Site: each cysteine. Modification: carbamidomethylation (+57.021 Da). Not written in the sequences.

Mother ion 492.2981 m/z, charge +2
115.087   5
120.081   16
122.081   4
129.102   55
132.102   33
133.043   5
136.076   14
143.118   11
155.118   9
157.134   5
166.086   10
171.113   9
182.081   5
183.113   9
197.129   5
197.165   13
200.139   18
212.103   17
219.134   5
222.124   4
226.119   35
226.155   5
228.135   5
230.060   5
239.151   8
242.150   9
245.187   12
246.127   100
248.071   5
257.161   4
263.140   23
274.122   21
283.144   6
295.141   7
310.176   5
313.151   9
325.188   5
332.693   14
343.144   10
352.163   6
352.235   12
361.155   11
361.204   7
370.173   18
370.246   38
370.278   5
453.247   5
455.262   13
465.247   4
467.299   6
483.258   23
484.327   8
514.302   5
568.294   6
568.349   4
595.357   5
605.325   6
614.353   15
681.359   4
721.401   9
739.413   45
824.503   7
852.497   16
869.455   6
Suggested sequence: KQLPQSGLL (0.99)
Modifications: none | Elemental formula: C44H78N12O13 | Calculated monoisotopic mass: 982.5811 Da | Precursor error: +0.5 ppm | Intensity explained: 35% | Bond coverage: 6 of 8 | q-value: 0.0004 | Protein's organism: Caenorhabditis elegans | Precursor neutral mass: 982.582 Da | Stretches of unproven order: K1-Q2, S6-G7
Assigned peaks: 132.102 -> y_1+; 239.151 -> b_2-H2O+; 245.187 -> y_2+; 257.161 -> b_2+; 295.141 -> int PQS-H2O; 313.151 -> int PQS; 332.693 -> b_6-H2O++; 352.235 -> b_3-H2O+; 361.204 -> b_7-H2O++; 370.173 -> int PQSG; 370.246 -> b_3+; 467.299 -> b_4+; 483.258 -> int PQSGL; 595.357 -> b_5+; 614.353 -> y_6+; 721.401 -> b_7-H2O+; 739.413 -> b_7+; 824.503 -> a_8+; 852.497 -> b_8+

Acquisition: Source species: Caenorhabditis elegans. Conditions of this sample: strain: syp-4::ha(ie29); gfp::cosa-1(meIs8); genotype: HA-tagged SYP-4, GFP-tagged COSA-1; material: meiotic nuclei from germline; time: young adult (48 hours after L1); medium: peptone-enriched nematode growth medium with E. coli OP50; treatment: bait: anti-HA antibody (SYP-4::HA); extract: anti-HA immunoprecipitation, in-gel digestion. Digestion was done with chymotrypsin.